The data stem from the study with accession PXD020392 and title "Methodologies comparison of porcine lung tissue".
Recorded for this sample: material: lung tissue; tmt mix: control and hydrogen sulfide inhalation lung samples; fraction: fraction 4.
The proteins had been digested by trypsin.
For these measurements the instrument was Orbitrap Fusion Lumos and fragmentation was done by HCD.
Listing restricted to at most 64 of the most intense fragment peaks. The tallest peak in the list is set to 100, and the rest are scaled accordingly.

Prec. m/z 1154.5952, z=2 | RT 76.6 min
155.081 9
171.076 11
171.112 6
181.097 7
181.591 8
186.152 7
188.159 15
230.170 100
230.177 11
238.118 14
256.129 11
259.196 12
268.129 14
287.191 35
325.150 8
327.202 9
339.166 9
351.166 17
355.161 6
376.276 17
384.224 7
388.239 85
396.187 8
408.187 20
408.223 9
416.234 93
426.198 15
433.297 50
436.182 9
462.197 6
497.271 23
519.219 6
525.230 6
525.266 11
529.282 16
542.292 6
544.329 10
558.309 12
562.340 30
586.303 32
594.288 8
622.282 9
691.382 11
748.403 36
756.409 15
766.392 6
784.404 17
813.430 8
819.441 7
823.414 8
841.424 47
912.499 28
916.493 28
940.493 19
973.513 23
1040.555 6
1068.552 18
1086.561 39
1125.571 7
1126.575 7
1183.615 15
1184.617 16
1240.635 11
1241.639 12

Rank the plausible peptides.
[+229.1629]-GEP[+15.9949]GPTGVQGPP[+15.9949]GPAGEEGK[+229.1629]
ID confidence: good, 90%
Other possibilities: nothing close

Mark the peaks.
376.276: y1 | 433.297: y2 | 562.340: y3 | 691.382: y4 | 748.403: y5 | 819.441: y6 | 916.493: y7 | 973.513: y8 | 1086.561: y9 | 1183.615: y10 | 1240.635: y11 | 287.191: b1 | 416.234: b2 | 529.282: b3 | 586.303: b4 | 784.404: b6 | 841.424: b7 | 940.493: b8 | 1068.552: b9 | 1125.571: b10 | 544.329: y3-H2O | 766.392: b6-H2O | 823.414: b7-H2O | 259.196: a1 | 388.239: a2 | 558.309: a4 | 756.409: a6 | 813.430: a7 | 912.499: a8 | 1040.555: a9 | 155.081: internal GP | 171.076: internal P[+15.9949]G | 238.118: internal GPT-H2O | 256.129: internal GPT | 268.129: internal P[+15.9949]GP | 325.150: internal GPP[+15.9949]G | 339.166: internal P[+15.9949]GPA | 355.161: internal PAGE | 396.187: internal QGPP[+15.9949] | 426.198: internal P[+15.9949]GPTG | 525.230: internal P[+15.9949]GPAGE | 525.266: internal P[+15.9949]GPTGV | 230.170: cleaved tag | 1126.575: b10 13C | 1184.617: y10 13C | 1241.639: y11 13C

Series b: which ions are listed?
b1, b2, b3, b4, b6, b7, b8, b9 and b10.

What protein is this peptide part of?
Alpha1 chain of type I collagen (COL1A1, A0A1S7J210), residues 451 to 470.

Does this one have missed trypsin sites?
The peptide contains none.